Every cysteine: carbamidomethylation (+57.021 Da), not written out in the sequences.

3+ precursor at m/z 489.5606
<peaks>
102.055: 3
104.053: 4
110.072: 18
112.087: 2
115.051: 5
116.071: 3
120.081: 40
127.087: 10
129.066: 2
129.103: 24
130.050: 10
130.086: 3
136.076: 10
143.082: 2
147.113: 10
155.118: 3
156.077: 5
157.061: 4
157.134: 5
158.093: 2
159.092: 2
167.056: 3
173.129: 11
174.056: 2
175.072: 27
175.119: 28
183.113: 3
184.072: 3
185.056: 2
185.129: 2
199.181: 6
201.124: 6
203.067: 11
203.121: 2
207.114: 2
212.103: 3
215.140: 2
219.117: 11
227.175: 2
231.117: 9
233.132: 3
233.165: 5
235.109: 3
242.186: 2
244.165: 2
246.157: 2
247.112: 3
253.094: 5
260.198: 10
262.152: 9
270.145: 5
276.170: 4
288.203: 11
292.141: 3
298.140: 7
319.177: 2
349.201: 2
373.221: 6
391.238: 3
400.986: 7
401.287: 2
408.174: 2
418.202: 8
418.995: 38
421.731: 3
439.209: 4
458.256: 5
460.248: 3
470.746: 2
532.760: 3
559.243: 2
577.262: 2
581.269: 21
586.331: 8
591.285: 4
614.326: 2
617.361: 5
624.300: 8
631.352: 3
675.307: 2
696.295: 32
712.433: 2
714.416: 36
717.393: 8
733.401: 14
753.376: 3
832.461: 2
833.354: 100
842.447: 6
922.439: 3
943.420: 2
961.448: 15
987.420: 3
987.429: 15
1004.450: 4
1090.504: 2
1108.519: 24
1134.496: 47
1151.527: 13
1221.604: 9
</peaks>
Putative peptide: DSIFK[+43.0058]HDYQDR, 85%; else another sequence or form, 15%
Modified residues: carbamylation on K5
Explained intensity: 50%
Bonds covered: 8 of 10
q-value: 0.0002
Protein: UDP-N-acetylenolpyruvoylglucosamine reductase (murB, A0ABD0BVP8)
Residues: 160-170
Measured neutral mass: 1465.660 Da
Residues the ladder does not order: D1-S2, Q9-D10
Fragment assignments:
H immonium	110.072
R-NH3 immonium	112.087
F immonium	120.081
Y immonium	136.076
y1-NH3	158.093
int SI-CO	173.129
a2	175.072
y1	175.119
int SI-H2O	183.113
b2-H2O	185.056
int SI	201.124
b2	203.067
int HD	253.094
b3-H2O	298.140
int FK[+43.0058]	319.177
y6-H2O²⁺	408.174
y3	418.202
y4	581.269
y9-NH3²⁺	624.300
y5	696.295
b6-H2O	753.376
y6	833.354
y7-NH3	987.429
y7	1004.450
y8-NH3	1134.496
y8	1151.527

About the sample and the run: The specimen is from Enterobacter cloacae. The sample: strain: ATCC 23355; material: cell lysate; extract: streptavidin enrichment of click-labelled proteins. enzyme=trypsin. MS used: Q Exactive Plus. Processing: isotope clusters collapsed and converted to charge 1; other peaks left as measured.